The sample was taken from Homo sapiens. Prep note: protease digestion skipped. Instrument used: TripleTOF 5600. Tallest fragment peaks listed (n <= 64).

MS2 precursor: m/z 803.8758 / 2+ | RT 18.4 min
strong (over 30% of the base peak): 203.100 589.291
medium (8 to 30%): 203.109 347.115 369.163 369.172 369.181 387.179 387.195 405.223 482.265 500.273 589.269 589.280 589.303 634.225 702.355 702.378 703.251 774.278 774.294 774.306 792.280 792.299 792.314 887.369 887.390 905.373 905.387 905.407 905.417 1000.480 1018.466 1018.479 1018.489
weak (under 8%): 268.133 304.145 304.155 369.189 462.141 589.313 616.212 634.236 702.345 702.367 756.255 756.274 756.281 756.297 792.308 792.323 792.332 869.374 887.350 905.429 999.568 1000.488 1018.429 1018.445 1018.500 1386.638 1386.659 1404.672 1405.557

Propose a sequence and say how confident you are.
* DSGSDTASAIIPSTTPS, 99%

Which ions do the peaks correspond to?
y2 203.100
y3 304.155
b4 347.115
y4-H2O 387.195
b5 462.141
y6 589.280
b7-H2O 616.212
b7 634.236
y7 702.367
b8-H2O 703.251
b9-H2O 774.294
b9 792.299
b10-H2O 887.369
b10 905.387
b11 1018.466
b15-H2O 1386.638
y15-H2O 1386.659
b15 1404.672

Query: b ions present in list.
b4, b5, b7, b9, b10, b11 and b15.

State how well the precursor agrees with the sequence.
Taking 803.8758 as the calculated m/z, the error equals 0.0 ppm.

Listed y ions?
y2, y3, y6 and y7.